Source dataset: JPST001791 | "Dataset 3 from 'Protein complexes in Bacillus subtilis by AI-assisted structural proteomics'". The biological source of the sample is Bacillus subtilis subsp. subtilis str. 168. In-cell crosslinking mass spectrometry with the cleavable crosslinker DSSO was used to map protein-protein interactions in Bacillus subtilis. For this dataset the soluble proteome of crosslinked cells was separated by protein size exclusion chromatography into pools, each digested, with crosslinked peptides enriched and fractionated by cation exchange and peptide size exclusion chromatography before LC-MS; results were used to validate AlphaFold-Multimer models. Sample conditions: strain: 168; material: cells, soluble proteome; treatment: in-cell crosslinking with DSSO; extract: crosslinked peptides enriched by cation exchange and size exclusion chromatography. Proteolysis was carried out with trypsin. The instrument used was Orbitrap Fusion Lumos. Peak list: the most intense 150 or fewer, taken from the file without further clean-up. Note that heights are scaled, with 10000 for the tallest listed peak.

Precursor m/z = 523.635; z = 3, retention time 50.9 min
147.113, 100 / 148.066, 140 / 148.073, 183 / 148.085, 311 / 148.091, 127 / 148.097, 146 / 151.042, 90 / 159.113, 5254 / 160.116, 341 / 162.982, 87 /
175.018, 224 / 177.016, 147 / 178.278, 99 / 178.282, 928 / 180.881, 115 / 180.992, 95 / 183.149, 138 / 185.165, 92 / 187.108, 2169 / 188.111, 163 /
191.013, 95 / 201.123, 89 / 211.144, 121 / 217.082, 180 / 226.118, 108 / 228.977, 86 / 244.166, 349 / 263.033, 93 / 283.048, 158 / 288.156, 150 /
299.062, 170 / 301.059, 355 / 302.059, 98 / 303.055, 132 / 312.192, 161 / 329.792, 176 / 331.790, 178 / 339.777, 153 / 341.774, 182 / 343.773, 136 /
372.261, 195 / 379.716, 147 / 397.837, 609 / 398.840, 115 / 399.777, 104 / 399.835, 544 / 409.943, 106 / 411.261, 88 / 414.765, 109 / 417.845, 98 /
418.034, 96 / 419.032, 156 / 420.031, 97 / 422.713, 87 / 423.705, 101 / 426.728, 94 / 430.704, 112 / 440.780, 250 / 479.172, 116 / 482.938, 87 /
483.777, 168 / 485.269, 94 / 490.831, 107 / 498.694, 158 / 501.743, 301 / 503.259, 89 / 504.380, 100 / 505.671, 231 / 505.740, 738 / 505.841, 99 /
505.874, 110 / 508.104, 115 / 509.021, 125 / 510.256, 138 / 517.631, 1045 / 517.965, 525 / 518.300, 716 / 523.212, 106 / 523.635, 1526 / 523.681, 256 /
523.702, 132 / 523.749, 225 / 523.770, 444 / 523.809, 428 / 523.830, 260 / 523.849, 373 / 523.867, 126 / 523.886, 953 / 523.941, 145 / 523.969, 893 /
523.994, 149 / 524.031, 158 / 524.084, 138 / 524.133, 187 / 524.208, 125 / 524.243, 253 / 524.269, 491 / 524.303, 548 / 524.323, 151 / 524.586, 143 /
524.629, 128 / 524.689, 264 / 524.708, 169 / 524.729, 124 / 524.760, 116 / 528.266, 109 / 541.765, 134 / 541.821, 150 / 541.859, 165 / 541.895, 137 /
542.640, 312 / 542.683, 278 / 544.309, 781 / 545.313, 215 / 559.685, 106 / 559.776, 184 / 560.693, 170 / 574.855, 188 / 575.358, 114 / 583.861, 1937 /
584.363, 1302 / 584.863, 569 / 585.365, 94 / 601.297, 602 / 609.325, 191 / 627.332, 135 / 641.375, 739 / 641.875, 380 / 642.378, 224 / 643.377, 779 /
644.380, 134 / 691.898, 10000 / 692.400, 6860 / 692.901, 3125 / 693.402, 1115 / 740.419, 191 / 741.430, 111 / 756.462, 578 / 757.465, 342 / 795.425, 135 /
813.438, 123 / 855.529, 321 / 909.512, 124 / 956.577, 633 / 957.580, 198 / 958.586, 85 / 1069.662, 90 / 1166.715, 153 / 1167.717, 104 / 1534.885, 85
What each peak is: y1 +K at 147.113, y2 +P at 244.166, y3 +K at 372.261, y5 +GD at 544.309, y6 +V at 643.377, y7 +L at 756.462, y8 +V at 855.529, y9 +T at 956.577, y10 +L at 1069.662, y11 +P at 1166.715, y11^2 at 583.861, y12^2 +D at 641.375, y13^2 +T at 691.898, b2 +SV at 187.108, b3 +T at 288.156, b8 at 813.438, y11-H2O^2 at 574.855, b8-H2O at 795.425, a2 at 159.113, precursor-H2O^3 at 517.631, precursor^3 at 523.635, internal-PL-CO at 183.149, internal-VT at 201.123, internal-PL at 211.144, internal-TD at 217.082, internal-PLT at 312.192, internal-PLTV at 411.261, a2+i at 160.116, b2+i at 188.111, precursor-H2O^3+i at 517.965, precursor-H2O^3+2i at 518.300, y5+i at 545.313, y11-H2O^2+i at 575.358, y11^2+i at 584.363, y11^2+2i at 584.863, y11^2+3i at 585.365, y12^2+i at 641.875, y12^2+2i at 642.378, y6+i at 644.380, y13^2+i at 692.400, y13^2+2i at 692.901, y13^2+3i at 693.402, y7+i at 757.465, y9+i at 957.580, y9+2i at 958.586, y11+i at 1167.717
ID: SVTDPLTVLVGDKPK (0.99)
Modifications: none
Matched intensity: 68%
Cleavages seen: 12 of 14
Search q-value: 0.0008
Protein match: Flagellar motor switch protein FliM (fliM, P23453)
Taxon: Bacillus subtilis
Neutral mass: 1567.883 Da